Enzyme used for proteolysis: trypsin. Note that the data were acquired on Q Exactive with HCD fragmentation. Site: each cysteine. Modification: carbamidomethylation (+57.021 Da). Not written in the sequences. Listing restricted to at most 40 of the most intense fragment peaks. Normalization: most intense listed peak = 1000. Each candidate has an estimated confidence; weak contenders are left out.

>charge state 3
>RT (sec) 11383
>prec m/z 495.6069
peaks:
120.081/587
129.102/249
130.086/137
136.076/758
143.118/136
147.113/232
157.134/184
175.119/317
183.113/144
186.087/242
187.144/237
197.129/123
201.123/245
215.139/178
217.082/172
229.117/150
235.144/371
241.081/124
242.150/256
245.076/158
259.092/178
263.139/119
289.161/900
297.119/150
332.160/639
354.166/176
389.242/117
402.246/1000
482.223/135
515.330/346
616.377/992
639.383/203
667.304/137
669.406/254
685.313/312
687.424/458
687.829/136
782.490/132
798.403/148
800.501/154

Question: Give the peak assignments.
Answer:
mz,ion
175.119,y(1)
289.161,y(3)
402.246,y(4)
515.330,y(5)
616.377,y(6)
800.501,y(8)
259.092,b(2)
685.313,b(6)
798.403,b(7)
669.406,y(7)-H2O
782.490,y(8)-H2O
241.081,b(2)-H2O
354.166,b(3)-H2O
482.223,b(4)-H2O
667.304,b(6)-H2O
186.087,int QG
187.144,int TL-CO
197.129,int TL-H2O
215.139,int TL
242.150,int LQ

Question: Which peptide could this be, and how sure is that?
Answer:
#1 EELQGQIATLLGGR 0.99

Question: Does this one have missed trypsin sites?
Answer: The peptide contains none.

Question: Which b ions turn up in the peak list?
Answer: b2, b6 and b7.